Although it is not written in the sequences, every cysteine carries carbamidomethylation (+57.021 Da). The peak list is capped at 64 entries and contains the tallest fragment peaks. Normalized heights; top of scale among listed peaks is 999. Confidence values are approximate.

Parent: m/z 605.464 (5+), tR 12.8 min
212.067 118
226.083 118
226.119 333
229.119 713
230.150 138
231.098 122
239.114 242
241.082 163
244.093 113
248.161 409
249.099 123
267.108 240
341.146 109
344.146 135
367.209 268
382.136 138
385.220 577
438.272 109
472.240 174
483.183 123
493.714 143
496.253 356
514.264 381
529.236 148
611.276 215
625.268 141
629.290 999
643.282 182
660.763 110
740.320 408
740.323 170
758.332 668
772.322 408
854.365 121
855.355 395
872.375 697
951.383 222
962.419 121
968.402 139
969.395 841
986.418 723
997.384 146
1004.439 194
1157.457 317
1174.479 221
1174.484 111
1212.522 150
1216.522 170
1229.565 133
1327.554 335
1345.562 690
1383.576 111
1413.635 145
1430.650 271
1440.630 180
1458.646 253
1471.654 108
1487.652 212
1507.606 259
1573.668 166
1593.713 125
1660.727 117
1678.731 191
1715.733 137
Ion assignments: 248.161 is y2; 385.220 is y3; 514.264 is y4; 629.290 is y5; 758.332 is y6; 872.375 is y7; 986.418 is y8; 493.714 is y8 2+; 1174.479 is y10; 229.119 is b2; 1458.646 is b12; 1573.668 is b13; 230.150 is y2-H2O; 367.209 is y3-H2O; 496.253 is y4-H2O; 611.276 is y5-H2O; 855.355 is y7-NH3; 968.402 is y8-H2O; 969.395 is y8-NH3; 1157.457 is y10-NH3; 660.763 is y11-NH3 2+; 740.320 is b6-NH3; 854.365 is b7-NH3; 1440.630 is b12-H2O; 1430.650 is a12; 226.083 is internal EN-H2O; 231.098 is internal ET; 239.114 is internal HT; 244.093 is internal EN; 249.099 is internal EH-H2O; 267.108 is internal EH; 344.146 is internal DDI; 382.136 is internal DEH; 472.240 is internal KDDI; 483.183 is internal DEHT; 529.236 is internal EENR
Peptide call: DIEENRNETNKDDIYGMNNEDEHTK
P(correct): 0.90
Modified residues: none | Molecular formula: C121H187N37O52S | Intensity explained: 68% | Cleavages seen: 11 of 24 | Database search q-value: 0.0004 | Stretches of unproven order: D1-I2, E3-D12, I14-Y15, G16-M17, T24-K25

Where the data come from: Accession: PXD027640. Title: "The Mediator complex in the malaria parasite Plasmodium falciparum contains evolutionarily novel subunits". The sample was obtained from Plasmodium falciparum 3D7. Sample conditions: strain: 3D7; genotype: PfMed31 HA-tagged; treatment: bait: PfMed31-HA. Proteolytic enzyme: trypsin. Instrument: Q Exactive.